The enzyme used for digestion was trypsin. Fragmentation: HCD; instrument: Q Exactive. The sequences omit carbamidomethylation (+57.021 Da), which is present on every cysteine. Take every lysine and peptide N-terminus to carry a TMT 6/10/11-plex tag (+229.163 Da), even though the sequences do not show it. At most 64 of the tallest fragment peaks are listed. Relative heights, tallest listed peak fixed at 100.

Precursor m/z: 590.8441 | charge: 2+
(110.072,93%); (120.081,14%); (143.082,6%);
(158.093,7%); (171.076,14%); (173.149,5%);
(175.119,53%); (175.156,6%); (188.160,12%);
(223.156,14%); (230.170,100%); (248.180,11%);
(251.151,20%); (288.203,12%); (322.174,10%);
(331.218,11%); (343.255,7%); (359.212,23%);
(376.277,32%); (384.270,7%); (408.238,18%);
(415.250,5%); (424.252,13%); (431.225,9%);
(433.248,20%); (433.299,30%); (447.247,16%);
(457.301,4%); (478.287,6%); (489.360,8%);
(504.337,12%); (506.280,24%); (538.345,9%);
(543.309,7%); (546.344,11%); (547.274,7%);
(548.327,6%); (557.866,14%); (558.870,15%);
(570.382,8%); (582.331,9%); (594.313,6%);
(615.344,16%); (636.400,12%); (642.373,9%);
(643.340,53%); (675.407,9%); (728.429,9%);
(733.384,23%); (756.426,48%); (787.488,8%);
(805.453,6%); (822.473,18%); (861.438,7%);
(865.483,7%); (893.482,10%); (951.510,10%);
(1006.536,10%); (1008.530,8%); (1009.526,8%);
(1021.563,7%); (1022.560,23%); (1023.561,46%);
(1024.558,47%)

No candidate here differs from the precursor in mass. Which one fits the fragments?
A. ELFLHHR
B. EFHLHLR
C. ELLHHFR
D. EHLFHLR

It is B, EFHLHLR.

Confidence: 99%
Interpreted peaks: {"immonium H": 110.072, "immonium F": 120.081, "y1-NH3": 158.093, "y1": 175.119, "HL-CO internal": 223.156, "intact tag": 230.170, "HL internal": 251.151, "y2": 288.203, "a1": 331.218, "b1": 359.212, "y3-NH3": 408.238, "b5^2": 447.247, "a2": 478.287, "b2": 506.280, "y4": 538.345, "p-NH3^2": 582.331, "a3": 615.344, "b3": 643.340, "y5": 675.407, "a4": 728.429, "b4": 756.426, "y6-NH3": 805.453, "y6": 822.473, "a5": 865.483, "b5": 893.482}